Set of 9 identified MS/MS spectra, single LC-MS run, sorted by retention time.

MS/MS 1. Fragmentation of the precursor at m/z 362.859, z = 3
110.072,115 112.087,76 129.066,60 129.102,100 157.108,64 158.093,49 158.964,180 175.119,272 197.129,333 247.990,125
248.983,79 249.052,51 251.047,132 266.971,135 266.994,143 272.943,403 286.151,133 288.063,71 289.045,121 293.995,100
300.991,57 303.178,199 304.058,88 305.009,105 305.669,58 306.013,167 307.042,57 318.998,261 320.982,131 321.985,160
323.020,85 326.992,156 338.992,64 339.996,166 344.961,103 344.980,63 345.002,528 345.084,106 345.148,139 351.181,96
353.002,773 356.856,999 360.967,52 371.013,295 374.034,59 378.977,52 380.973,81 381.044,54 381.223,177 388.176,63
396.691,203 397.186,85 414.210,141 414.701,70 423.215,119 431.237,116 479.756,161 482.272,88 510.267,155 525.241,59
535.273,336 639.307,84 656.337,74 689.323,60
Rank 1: QLREEQQR - 99%
Calculated monoisotopic mass: 1085.5578 Da; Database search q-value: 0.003
Fragment matches: 112.087: immonium R-NH3; 157.108: y1-H2O; 158.093: y1-NH3; 175.119: y1; 286.151: y2-NH3; 303.178: y2; 356.856: p-H2O+++; 381.223: b3-NH3; 414.210: y3-NH3; 414.701: y6-NH3++; 423.215: y6++; 431.237: y3; 479.756: y7++; 510.267: b4-NH3; 639.307: b5-NH3; 656.337: b5; 689.323: y5

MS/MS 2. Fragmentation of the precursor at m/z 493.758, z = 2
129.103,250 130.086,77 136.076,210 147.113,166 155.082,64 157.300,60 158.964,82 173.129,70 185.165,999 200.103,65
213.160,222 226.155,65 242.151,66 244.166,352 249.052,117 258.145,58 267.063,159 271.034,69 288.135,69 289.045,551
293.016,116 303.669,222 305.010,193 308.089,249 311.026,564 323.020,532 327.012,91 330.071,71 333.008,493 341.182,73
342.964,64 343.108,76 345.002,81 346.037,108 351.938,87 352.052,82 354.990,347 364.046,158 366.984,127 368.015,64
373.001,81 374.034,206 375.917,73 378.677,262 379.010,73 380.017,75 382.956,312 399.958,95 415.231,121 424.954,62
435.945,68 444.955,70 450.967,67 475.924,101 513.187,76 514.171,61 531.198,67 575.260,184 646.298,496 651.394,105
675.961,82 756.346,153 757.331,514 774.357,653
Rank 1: VIQAC[Carbamidomethyl]GNPK - 99%
Calculated monoisotopic mass: 985.5015 Da; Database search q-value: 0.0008
Fragment matches: 129.103: y1-H2O; 130.086: y1-NH3; 147.113: y1; 185.165: a2; 213.160: b2; 226.155: y2-H2O; 244.166: y2; 288.135: y5++; 341.182: y3-NH3; 415.231: y4; 575.260: y5; 646.298: y6; 757.331: y7-NH3; 774.357: y7

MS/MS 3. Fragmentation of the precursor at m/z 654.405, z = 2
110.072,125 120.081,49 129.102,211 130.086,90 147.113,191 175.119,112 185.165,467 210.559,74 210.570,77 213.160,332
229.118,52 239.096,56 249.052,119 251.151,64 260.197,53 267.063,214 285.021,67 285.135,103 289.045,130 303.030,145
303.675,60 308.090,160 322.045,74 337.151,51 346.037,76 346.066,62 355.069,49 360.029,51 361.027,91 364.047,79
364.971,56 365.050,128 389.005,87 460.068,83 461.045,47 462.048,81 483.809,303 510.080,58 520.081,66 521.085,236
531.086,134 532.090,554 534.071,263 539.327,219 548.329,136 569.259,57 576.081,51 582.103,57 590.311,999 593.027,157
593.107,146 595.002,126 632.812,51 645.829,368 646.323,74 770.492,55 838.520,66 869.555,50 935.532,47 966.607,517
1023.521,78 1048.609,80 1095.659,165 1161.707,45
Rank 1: LVEPVGRPSILK - 99%
Calculated monoisotopic mass: 1306.7973 Da; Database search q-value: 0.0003
Fragment matches: 129.102: y1-H2O; 130.086: y1-NH3; 147.113: y1; 185.165: a2; 213.160: b2; 260.197: y2; 483.809: y9++; 539.327: y10-H2O++; 548.329: y10++; 770.492: y7; 869.555: y8; 935.532: b9; 966.607: y9; 1048.609: b10; 1095.659: y10; 1161.707: b11

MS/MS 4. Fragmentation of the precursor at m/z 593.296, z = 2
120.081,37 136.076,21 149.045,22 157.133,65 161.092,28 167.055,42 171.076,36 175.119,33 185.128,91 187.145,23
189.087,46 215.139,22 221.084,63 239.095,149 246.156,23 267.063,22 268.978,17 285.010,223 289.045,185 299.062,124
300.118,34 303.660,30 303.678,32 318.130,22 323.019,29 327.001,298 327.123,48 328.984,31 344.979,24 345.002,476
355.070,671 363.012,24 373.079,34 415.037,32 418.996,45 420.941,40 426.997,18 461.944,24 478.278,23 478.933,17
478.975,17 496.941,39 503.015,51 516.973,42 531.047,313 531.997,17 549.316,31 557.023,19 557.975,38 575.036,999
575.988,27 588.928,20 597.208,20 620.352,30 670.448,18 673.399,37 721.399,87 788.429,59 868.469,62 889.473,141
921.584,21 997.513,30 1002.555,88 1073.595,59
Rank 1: TSEFTAAFVGR - 90%
Calculated monoisotopic mass: 1184.5826 Da; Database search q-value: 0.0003
Fragment matches: 120.081: immonium F; 161.092: a2; 171.076: b2-H2O; 175.119: y1; 189.087: b2; 300.118: b3-H2O; 318.130: b3; 478.278: y4; 549.316: y5; 620.352: y6; 721.399: y7; 868.469: y8; 997.513: y9
Apparently also in the isolation window: IALTDNSLIAR/2 at m/z 593.84, with 185.128: b2; 246.156: y2; 673.399: y6; 788.429: y7; 889.473: y8; 1002.555: y9; 1073.595: y10

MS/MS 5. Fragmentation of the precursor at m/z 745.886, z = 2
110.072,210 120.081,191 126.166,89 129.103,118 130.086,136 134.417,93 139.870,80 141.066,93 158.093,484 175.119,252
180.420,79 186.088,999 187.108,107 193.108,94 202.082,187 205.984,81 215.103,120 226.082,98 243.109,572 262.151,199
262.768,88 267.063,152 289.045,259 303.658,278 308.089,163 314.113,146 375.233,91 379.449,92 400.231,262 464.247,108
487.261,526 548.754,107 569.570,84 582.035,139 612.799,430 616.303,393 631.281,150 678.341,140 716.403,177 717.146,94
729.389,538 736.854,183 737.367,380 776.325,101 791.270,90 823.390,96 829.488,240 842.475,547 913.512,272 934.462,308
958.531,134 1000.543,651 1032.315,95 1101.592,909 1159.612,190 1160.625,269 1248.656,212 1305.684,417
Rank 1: NAGFTSALLESPQR - 99%
Calculated monoisotopic mass: 1489.7525 Da; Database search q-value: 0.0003
Fragment matches: 120.081: immonium F; 158.093: a2; 175.119: y1; 186.088: b2; 226.082: b3-NH3; 243.109: b3; 400.231: y3; 487.261: y4; 616.303: y5; 631.281: b7-H2O; 729.389: y6; 737.367: p-NH3++; 842.475: y7; 913.512: y8; 1000.543: y9; 1101.592: y10; 1248.656: y11; 1305.684: y12
Apparently also in the isolation window: SGGMSNELNNIISR/2 at m/z 746.36, with 202.082: b3; 262.151: y2; 375.233: y3; 716.403: y6; 776.325: b8; 829.488: y7; 958.531: y8; 1159.612: y10

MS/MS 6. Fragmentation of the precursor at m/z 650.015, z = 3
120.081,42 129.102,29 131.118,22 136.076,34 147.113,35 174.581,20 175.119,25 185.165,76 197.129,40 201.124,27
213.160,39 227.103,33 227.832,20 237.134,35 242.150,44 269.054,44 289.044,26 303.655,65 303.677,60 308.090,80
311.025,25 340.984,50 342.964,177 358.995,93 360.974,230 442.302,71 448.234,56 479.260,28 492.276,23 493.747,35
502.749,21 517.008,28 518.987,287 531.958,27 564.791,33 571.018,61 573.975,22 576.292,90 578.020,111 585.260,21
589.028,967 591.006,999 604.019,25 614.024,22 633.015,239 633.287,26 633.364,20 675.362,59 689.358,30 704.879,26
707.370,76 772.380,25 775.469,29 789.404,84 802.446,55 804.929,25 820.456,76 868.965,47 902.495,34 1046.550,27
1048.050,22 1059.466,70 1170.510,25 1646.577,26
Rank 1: EVLEHVIPELNVQC[Carbamidomethyl]LR - 90%
Calculated monoisotopic mass: 1947.0248 Da; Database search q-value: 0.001
Fragment matches: 175.119: y1; 201.124: a2; 448.234: y3; 564.791: y9++; 573.975: y14+++; 576.292: y4; 675.362: y5; 689.358: b6-H2O; 707.370: b6; 772.380: y6-NH3; 789.404: y6; 802.446: b7-H2O; 820.456: b7; 902.495: y7; 1046.550: b9

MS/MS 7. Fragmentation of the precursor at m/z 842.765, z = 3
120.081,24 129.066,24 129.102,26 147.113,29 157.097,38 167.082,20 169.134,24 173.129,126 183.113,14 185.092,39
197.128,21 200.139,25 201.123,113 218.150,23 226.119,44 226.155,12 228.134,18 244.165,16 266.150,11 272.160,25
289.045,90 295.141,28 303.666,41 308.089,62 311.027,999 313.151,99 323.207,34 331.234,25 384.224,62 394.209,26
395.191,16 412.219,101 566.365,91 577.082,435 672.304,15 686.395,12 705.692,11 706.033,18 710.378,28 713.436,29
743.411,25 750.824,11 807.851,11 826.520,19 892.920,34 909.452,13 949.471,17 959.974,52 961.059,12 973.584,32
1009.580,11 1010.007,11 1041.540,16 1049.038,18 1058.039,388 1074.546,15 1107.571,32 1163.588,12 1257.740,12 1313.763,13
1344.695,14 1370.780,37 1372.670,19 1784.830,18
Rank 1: SPQVPVTC[Carbamidomethyl]VDVFRPSNPWELAK - 99%
Calculated monoisotopic mass: 2525.2737 Da; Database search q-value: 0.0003
Fragment matches: 120.081: immonium F; 129.102: y1-H2O; 147.113: y1; 157.097: a2; 167.082: b2-H2O; 185.092: b2; 200.139: y2-H2O; 201.123: y2-NH3; 218.150: y2; 295.141: b3-H2O; 313.151: b3; 331.234: y3; 384.224: a4; 394.209: b4-H2O; 395.191: b4-NH3; 412.219: b4; 672.304: PVTC[Carbamidomethyl]VD internal; 743.411: y6; 909.452: y15++; 959.974: y16++; 1041.540: y9; 1049.038: y18-H2O++; 1058.039: y18++; 1107.571: y19++; 1344.695: y11

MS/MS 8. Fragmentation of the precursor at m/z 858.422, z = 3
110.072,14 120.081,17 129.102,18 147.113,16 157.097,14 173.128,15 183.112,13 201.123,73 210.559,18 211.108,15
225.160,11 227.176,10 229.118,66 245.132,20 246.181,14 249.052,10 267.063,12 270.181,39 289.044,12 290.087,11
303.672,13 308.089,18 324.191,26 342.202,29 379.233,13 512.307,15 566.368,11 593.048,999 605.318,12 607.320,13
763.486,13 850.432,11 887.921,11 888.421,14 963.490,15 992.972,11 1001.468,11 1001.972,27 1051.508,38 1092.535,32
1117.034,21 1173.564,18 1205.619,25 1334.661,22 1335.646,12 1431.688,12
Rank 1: EVLMVEVENVAHEDFQVTEEVK - 90%
Calculated monoisotopic mass: 2572.2367 Da; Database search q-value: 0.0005
Fragment matches: 110.072: immonium H; 120.081: immonium F; 129.102: y1-H2O; 147.113: y1; 201.123: a2; 211.108: b2-H2O; 229.118: b2; 246.181: y2; 324.191: b3-H2O; 342.202: b3; 605.318: y5; 1001.468: y17++; 1431.688: y12
Apparently also in the isolation window: GVLLEIEDLQANQFK/2 at m/z 858.96, with 157.097: b2; 270.181: b3; 512.307: b5; 607.320: y5; 963.490: y8; 1092.535: y9; 1205.619: y10; 1334.661: y11

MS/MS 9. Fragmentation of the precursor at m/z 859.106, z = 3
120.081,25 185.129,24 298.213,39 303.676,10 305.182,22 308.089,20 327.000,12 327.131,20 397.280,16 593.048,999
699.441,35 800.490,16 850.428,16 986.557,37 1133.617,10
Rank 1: ALIVFGAEVDTPNDFGETPALIASK - 90%
Calculated monoisotopic mass: 2574.3217 Da; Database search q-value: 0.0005
Fragment matches: 120.081: immonium F; 185.129: b2; 298.213: b3; 305.182: y3; 397.280: b4; 699.441: y7; 800.490: y8; 986.557: y10; 1133.617: y11

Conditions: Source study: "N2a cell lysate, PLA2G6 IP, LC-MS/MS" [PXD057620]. The sample is from Mus musculus. N2a lysate (1% NP-40) immunoprecipitated with anti-PLA2G6 or IgG on protein G beads; in-gel trypsin digestion; EASY nLC-1200 with 60 min gradient; Q Exactive HF-X, DDA top-20 HCD; Proteome Discoverer search. The sample: strain: N2a; material: cell lysate; treatment: PLA2G6 antibody pull-down; medium: DMEM with 10% fetal bovine serum; extract: co-immunoprecipitation, in-gel trypsin digest. Proteolysis: trypsin. The experiment used HCD for fragmentation.